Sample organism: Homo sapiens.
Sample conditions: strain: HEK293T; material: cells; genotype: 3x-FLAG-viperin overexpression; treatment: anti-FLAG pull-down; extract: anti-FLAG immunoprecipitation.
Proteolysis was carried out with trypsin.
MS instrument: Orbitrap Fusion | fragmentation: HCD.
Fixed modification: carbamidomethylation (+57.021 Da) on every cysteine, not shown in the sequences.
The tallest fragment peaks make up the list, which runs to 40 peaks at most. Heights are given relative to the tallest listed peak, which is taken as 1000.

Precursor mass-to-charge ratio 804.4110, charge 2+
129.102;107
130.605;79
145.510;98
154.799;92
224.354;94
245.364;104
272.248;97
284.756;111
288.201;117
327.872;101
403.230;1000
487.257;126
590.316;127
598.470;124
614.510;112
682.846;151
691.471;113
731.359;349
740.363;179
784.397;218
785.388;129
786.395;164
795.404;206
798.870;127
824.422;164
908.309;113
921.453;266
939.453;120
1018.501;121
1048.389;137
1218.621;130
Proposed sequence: KDKDSIHGHSQLDK (near certain)
Theoretical neutral mass: 1606.8063 Da; Mass error: +0.7 ppm; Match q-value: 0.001; Organism: Homo sapiens; Neutral mass: 1606.807 Da
Matched peaks:
129.102;107 "y1-H2O"
130.605;79 "?"
145.510;98 "?"
154.799;92 "?"
224.354;94 "?"
245.364;104 "?"
272.248;97 "?"
284.756;111 "?"
288.201;117 "?"
327.872;101 "?"
403.230;1000 "?"
487.257;126 "b4"
590.316;127 "y5"
598.470;124 "?"
614.510;112 "?"
682.846;151 "y12(2+)"
691.471;113 "?"
731.359;349 "b13(2+)"
740.363;179 "y13(2+)"
784.397;218 "y7"
785.388;129 "?"
786.395;164 "?"
795.404;206 "prec-H2O(2+)"
798.870;127 "?"
824.422;164 "b7"
908.309;113 "?"
921.453;266 "y8"
939.453;120 "?"
1018.501;121 "b9"
1048.389;137 "?"
1218.621;130 "?"